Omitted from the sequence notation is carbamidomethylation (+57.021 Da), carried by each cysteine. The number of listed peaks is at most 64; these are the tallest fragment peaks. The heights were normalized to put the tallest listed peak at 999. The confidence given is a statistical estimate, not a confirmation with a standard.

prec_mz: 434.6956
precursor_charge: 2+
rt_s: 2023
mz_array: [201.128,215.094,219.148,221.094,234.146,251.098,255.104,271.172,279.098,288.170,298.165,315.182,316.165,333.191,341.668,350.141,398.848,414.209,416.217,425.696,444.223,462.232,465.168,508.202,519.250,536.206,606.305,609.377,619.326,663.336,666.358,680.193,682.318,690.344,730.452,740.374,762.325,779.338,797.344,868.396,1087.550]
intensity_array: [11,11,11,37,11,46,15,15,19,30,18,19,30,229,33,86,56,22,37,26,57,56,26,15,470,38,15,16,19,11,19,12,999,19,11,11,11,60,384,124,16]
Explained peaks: 333.191 = y2 +WK; 462.232 = y3 +E; 519.250 = y4 +G; 682.318 = y5 +Y; 341.668 = y5^2; 797.344 = y6 +D; 350.141 = b3 +ADY; 536.206 = b5 +GE; 315.182 = y2-H2O; 316.165 = y2-NH3; 444.223 = y3-H2O; 779.338 = y6-H2O; 508.202 = a5; 425.696 = precursor-H2O^2; 221.094 = YG internal; 279.098 = DY internal
Plausible peptides:
1. ADYGEWK	very high
Elemental formula: C40H53N9O13
Calculated mass: 867.3763 Da
Mass error: +0.4 ppm
Intensity explained: 81%
Bond coverage: 5 of 6
Measured neutral mass: 867.377 Da

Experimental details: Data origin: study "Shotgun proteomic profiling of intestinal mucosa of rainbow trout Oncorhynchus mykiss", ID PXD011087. Organism: Oncorhynchus mykiss. Conditions of this sample: material: posterior intestinal mucosa; treatment: Yersinia ruckeri biotype 2 (A7959-11) bath exposure; time: 3 days post exposure; extract: FASP tryptic digest. Digestion enzyme: trypsin. Instrument for these spectra: TripleTOF 5600.